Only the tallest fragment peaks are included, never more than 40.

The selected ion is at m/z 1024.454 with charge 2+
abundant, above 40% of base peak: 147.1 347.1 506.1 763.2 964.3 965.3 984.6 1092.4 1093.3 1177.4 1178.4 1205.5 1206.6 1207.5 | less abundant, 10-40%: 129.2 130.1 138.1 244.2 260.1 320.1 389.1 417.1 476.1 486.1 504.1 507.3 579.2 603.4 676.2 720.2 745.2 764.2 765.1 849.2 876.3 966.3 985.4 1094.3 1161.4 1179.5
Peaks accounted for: 1205.5 b10, 506.1 b4, 1206.6 b10 isotope, 964.3 b8, 147.1 y1, 1092.4 b9, 347.1 y3, 260.1 y2, 476.1 y4, 849.2 b7, 579.2 y5, 507.3 b4 isotope, 745.2 y7-H3PO4, 720.2 b6, 320.1 b2, 603.4 b10++
Rank 1: RYADLTEDQLPS(+79.97)CESLK
ID confidence: near certain, 99%
Calculated monoisotopic mass: 2046.8969 Da
Share of listed intensity explained: 45%
From protein: Phosphoglycerate mutase 1 (Pgam1, Q9DBJ1)
Position in protein: 141-157
Taxon: Mus musculus
Precursor neutral mass: 2046.893 Da
Residues the ladder does not order: R1-Y2, A3-D4, L5-T6, P11-S12

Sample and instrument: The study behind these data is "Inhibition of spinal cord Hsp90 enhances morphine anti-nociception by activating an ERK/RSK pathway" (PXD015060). The sample comes from Mus musculus. Spinal cord lysates (100 µg) separated by 10% SDS-PAGE, Coomassie stained, each lane cut into six slices, in-gel trypsin digestion, C18 desalting; LC-MS/MS on Orbitrap Fusion Lumos. Sample details: material: spinal cord lysate; extract: SDS-PAGE gel slice, in-gel trypsin digest. These spectra were measured on Orbitrap Fusion Lumos. Fragment masses are of low resolution, good to about 0.5 m/z.